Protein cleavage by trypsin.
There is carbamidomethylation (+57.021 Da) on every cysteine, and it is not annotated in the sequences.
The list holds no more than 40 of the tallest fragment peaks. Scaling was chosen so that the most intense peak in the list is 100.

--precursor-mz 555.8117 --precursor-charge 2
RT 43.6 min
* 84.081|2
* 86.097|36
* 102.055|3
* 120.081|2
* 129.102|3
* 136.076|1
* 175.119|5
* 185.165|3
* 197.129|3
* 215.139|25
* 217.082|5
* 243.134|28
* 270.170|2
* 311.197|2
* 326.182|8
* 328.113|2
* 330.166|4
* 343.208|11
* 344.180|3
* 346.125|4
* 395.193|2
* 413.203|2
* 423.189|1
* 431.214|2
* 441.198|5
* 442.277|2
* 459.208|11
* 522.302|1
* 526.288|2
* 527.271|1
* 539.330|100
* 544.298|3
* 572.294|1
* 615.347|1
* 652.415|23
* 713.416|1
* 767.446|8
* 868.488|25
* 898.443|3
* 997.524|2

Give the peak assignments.
y1 +R 175.119, y3 +PA 343.208, y4 +V 442.277, y5 +P 539.330, y5++ 270.170, y6 +I 652.415, y7 +D 767.446, y8 +T 868.488, y9 +E 997.524, b2 +LE 243.134, b3 +T 344.180, b4 +D 459.208, b5 +I 572.294, y3-NH3 326.182, y5-NH3 522.302, b4-H2O 441.198, a2 215.139, a4 431.214, a5 544.298, internal PV 197.129, internal TD 217.082, internal ETD-H2O 328.113, internal TDI 330.166, internal ETD 346.125, imm(L/I) 86.097, imm(E) 102.055

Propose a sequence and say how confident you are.
LETDIPVPAR (0.99)

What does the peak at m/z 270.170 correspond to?
The ion observed at m/z 270.170 is y5++. It represents the last 5 residues (PVPAR), charge 2+.

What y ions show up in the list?
y1, y3, y4, y5, y6, y7, y8 and y9.